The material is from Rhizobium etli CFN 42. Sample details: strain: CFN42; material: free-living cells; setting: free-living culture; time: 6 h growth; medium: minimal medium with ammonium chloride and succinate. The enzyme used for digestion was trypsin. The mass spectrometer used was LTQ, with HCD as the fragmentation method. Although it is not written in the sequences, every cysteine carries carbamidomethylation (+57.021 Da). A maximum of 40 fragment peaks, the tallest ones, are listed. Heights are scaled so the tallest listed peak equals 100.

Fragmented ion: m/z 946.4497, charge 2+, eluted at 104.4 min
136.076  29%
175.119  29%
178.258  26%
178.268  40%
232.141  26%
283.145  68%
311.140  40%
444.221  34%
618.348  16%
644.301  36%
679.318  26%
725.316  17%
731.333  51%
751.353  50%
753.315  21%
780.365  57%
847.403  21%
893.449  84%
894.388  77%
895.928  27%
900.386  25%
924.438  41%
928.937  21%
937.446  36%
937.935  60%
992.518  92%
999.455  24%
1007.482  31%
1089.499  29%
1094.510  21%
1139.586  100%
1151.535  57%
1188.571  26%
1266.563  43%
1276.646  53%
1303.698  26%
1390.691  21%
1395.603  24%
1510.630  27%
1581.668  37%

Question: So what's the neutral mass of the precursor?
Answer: 1890.885 Da, from (m/z − 1.00728) × 2.

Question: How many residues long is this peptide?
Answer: 16 residues long.

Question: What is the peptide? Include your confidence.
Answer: TPSDTNHFVLTFENNR
Confidence in the match: firm, 99%
Other possibilities: -

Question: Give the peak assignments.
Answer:
* 175.12 = y1
* 679.32 = y5
* 780.37 = y6
* 893.45 = y7
* 992.52 = y8
* 1139.59 = y9
* 1276.65 = y10
* 1390.69 = y11
* 847.40 = y14++
* 895.93 = y15++
* 753.32 = b7
* 900.39 = b8
* 999.46 = b9
* 937.45 = p-H2O++
* 937.94 = p-NH3++